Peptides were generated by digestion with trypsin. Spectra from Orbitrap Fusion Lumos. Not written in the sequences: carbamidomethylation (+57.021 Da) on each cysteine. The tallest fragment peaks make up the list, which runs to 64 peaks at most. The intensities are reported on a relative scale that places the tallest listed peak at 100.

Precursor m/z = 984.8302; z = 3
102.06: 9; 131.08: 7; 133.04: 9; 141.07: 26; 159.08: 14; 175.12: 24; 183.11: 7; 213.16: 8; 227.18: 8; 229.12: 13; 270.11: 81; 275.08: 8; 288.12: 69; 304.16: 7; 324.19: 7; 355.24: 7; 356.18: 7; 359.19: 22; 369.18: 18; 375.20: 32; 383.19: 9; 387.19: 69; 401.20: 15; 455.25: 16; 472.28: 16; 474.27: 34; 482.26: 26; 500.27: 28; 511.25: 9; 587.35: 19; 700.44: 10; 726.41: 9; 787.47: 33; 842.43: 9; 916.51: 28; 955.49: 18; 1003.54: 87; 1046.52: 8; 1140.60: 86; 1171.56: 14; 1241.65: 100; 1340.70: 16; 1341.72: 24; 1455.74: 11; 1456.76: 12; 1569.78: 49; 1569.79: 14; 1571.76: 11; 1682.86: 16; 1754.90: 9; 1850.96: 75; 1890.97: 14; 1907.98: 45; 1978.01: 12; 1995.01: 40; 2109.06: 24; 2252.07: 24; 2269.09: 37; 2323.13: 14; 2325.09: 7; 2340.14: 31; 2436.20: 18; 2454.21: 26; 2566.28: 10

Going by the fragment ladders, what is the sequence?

With a charge of 3+, the precursor at m/z 984.8302 amounts to 2951.469 Da as a neutral molecule.

Series: y; read from: C-terminus; start: water plus a proton (19.018):
y1 175.12: +156.10 = R
y2 304.16: +129.04 = E
y3 375.20: +71.04 = A
y4 474.27: +99.07 = V
y5 587.35: +113.08 = L/I
y6 700.44: +113.09 = L/I
y7 787.47: +87.03 = S
y8 916.51: +129.04 = E
y9 1003.54: +87.03 = S
y10 1140.60: +137.06 = H
y11 1241.65: +101.05 = T
y12 1340.70: +99.05 = V
y13 1455.74: +115.04 = D
y14 1569.78: +114.04 = N
y15 1682.86: +113.08 = L/I
y17 1850.96: +168.10 = maybe A + P; order not shown
y18 1907.98: +57.02 = G
y19 1995.01: +87.03 = S
y20 2109.06: +114.05 = N
y21 2269.09: +160.03 = C(+57.02)
y22 2340.14: +71.05 = A
Delta mass, final y ion to intact peptide (MH+): 612.34 = a gap, left open

b ions: N-terminus first, starting mass one proton (1.007):
b2 159.08: +158.07 = maybe A + S, or G + T; order not shown
b3 288.12: +129.04 = E
b4 387.19: +99.07 = V
b5 500.27: +113.08 = L/I

Between the cleavages of b 500.27 and y 2340.14, by the precursor mass: 113.07 = L/I

So far the sequence reads <158.07>EVLLACNSG<168.10>LNDVTHSESLLVAER, with masses in place of the unread parts. Leu and Ile weigh the same, so both are written L.

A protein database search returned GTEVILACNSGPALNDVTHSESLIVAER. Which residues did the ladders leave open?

158.07: GT, 158.069 by calculation
168.10: PA, 168.090 by calculation
Whole peptide: calculated 2951.466 Da, measured 2951.469.

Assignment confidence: 0.99
Matched peaks: Imm-E 102.06, a(2) 131.08, Imm-C(cam) 133.04, b(2)-H2O 141.07, b(2) 159.08, y(1) 175.12, VI internal 213.16, IL internal 227.18, EV internal 229.12, b(3)-H2O 270.11, CN internal 275.08, b(3) 288.12, y(2) 304.16, a(4) 359.19, b(4)-H2O 369.18, y(3) 375.20, b(4) 387.19, a(5) 472.28, y(4) 474.27, b(5)-H2O 482.26, b(5) 500.27, PALND internal 511.25, y(5) 587.35, y(6) 700.44, y(7) 787.47, y(8) 916.51, y(9) 1003.54, y(20)-NH3^2 1046.52, y(10) 1140.60, y(11) 1241.65, y(12) 1340.70, y(13) 1455.74, y(14) 1569.78, y(15) 1682.86, y(17) 1850.96, y(18) 1907.98, y(19) 1995.01, y(20) 2109.06, y(21)-NH3 2252.07, y(21) 2269.09, y(22) 2340.14, y(24) 2566.28